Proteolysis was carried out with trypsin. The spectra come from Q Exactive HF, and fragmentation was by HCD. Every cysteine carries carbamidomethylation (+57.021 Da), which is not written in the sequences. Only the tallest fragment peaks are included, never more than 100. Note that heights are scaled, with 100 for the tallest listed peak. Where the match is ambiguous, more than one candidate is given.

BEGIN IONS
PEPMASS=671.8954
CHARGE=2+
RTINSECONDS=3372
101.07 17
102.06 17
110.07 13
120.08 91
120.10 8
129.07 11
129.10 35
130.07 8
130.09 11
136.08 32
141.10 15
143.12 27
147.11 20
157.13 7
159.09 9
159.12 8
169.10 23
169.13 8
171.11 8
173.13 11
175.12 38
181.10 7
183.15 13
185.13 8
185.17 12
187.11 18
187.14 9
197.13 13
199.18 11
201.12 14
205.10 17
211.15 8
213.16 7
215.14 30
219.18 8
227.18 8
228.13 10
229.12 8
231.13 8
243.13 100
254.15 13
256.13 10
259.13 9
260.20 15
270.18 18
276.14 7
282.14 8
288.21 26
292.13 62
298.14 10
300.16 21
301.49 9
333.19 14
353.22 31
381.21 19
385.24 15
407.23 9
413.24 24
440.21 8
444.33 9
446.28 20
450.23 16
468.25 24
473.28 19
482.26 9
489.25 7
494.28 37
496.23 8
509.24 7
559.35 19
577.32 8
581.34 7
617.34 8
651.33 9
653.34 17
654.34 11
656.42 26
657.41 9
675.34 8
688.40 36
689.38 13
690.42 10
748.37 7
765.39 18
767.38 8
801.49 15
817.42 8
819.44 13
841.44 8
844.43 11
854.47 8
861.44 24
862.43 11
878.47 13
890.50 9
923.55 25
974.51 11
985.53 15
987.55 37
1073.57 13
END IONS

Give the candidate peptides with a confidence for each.
* LEIPAELAVM[Oxidation]LK, very strong, 99%

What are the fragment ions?
102.06 = imm(E) | 129.10 = y1-H2O | 130.09 = y1-NH3 | 147.11 = y1 | 215.14 = a2 | 243.13 = b2 | 260.20 = y2 | 407.23 = y3 | 494.28 = y9²⁺ | 653.34 = b6 | 690.42 = y6 | 890.50 = y8 | 923.55 = y9-CH4SO | 987.55 = y9

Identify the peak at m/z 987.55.
The signal at m/z 987.55 corresponds to y9, namely the last 9 residues (PAELAVMLK), charge 1+.

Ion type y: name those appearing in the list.
y1, y2, y3, y6, y8 and y9.